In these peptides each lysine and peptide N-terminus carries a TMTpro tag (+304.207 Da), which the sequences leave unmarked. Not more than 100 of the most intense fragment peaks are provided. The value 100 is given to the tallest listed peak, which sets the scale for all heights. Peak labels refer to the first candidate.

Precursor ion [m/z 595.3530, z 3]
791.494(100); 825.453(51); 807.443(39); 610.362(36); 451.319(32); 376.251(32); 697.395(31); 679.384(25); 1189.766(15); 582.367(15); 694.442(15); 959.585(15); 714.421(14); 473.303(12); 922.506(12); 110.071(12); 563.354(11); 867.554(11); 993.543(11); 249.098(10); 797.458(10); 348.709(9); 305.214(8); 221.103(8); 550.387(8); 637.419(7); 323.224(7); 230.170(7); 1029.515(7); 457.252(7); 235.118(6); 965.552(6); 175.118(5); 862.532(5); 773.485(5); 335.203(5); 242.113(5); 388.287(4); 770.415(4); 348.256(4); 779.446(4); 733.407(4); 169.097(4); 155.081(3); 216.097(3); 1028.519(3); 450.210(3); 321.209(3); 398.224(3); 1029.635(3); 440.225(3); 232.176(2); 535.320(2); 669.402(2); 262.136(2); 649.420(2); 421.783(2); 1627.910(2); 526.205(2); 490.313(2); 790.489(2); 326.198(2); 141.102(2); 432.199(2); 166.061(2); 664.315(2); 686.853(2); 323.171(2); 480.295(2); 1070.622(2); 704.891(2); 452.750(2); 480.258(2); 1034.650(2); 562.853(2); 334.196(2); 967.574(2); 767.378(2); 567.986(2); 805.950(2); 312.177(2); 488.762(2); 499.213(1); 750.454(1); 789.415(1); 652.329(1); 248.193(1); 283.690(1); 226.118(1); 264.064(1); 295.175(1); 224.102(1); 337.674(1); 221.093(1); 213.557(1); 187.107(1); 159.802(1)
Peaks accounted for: y1 +K 451.319, y2 +V 550.387, y3 +S 637.419, y4 +G 694.442, y5 +P 791.494, y6 +A 862.532, y7 +P 959.585, y7^2 480.295, y11^2 704.891, b1 +A 376.251, b2 +P 473.303, b3 +H 610.362, b4 +S 697.395, b5 +Q 825.453, b6 +P 922.506, b7 +A 993.543, y5-H2O 773.485, y8-NH3 1070.622, y8-H2O^2 535.320, b4-H2O 679.384, b5-H2O 807.443, b6-H2O^2 452.750, b7-NH3^2 488.762, a1 348.256, a3 582.367, a4 669.402, a5 797.458, a7 965.552, int. PA-CO 141.102, int. PG 155.081, int. PA 169.097, int. SV 187.107, int. SQ 216.097, int. PGS-H2O 224.102, int. QP 226.118, int. PH 235.118, int. PGS 242.113, int. PAPG 323.171, int. PHSQ 450.210, immonium H 110.071, intact tag 305.214
Possible identities:
  APHSQPAPGSVK - fairly high, 90%
Modifications: only the fixed ones; Chemical formula: C67[13C]14H132N18[15N]4O22; Monoisotopic mass: 1783.0238 Da; Explained intensity: 72%; Backbone bonds with an ion: 11 of 11; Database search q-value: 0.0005; Peptide ends: one end was not made by the enzyme; Order not shown by the fragments: none

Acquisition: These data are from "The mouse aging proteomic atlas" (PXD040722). Organism of origin: Mus musculus. Sample conditions: strain: C57BL/6J; genotype: wild type; mixed in run: ages 6, 15, 24 and 30 months. The peptides result from digestion with trypsin. MS/MS acquired on Orbitrap Fusion Lumos.